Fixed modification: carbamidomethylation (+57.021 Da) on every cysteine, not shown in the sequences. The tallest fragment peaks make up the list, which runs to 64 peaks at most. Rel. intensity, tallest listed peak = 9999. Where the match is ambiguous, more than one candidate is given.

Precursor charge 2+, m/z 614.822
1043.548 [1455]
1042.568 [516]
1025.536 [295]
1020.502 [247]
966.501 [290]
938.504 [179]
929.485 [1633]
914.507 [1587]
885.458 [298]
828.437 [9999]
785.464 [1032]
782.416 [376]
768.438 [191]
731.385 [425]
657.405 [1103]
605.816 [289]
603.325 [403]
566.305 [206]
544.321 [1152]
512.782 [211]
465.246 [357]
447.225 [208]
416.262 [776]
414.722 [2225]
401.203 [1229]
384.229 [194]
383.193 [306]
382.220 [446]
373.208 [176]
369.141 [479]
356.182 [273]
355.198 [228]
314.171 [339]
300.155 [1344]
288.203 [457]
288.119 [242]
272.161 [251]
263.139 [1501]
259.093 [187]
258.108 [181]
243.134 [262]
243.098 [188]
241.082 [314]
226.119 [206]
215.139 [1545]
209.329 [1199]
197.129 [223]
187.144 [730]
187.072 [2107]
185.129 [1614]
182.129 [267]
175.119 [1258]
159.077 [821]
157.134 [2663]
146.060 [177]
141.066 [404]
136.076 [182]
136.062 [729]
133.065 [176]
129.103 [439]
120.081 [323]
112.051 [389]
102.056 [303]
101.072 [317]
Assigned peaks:
- 101.07: immonium Q
- 102.06: immonium E
- 120.08: immonium F
- 159.08: a(2)
- 187.07: b(2)
- 187.14: internal LT-CO
- 197.13: internal LT-H2O
- 215.14: internal LT
- 226.12: internal PQ
- 243.13: internal EL
- 263.14: y(2)
- 272.16: a(3)
- 300.16: b(3)
- 373.21: a(4)
- 382.22: internal PQR
- 383.19: b(4)-H2O
- 401.20: b(4)
- 414.72: y(7)²⁺
- 447.23: y(4)
- 465.25: y(8)²⁺
- 512.78: y(9)-H2O²⁺
- 566.31: internal PQRPS
- 603.33: y(5)
- 605.82: p-H2O²⁺
- 731.39: y(6)
- 782.42: b(7)
- 828.44: y(7)
- 929.49: y(8)
- 938.50: a(9)
- 966.50: b(9)
- 1025.54: y(9)-NH3
- 1042.57: y(9)
Proposed peptides: {"GELTPQRPSPF": 0.99}
Elemental formula: C55H85N15O17
Calculated mass: 1227.6248 Da
Matched intensity: 59%
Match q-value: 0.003
Protein: non-specific serine/threonine protein kinase (Lmtk3, A0A3B2WCD2)
Residues whose order the peaks leave open: G1-E2, P8-S9, P10-F11

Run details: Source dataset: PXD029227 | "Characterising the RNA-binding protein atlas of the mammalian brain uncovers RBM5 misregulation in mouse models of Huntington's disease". Sample species: Mus musculus. Sample conditions: material: brain hemisphere dissociated cells; genotype: wild type (R6/2 littermate); treatment: UV cross-linked (254 nm); extract: oligo(dT) pull-down of RNA-bound peptides; method: Q Exactive HF, C18 nanoLC, DDA. Proteins were cut into peptides with trypsin. Method used for fragmentation: HCD.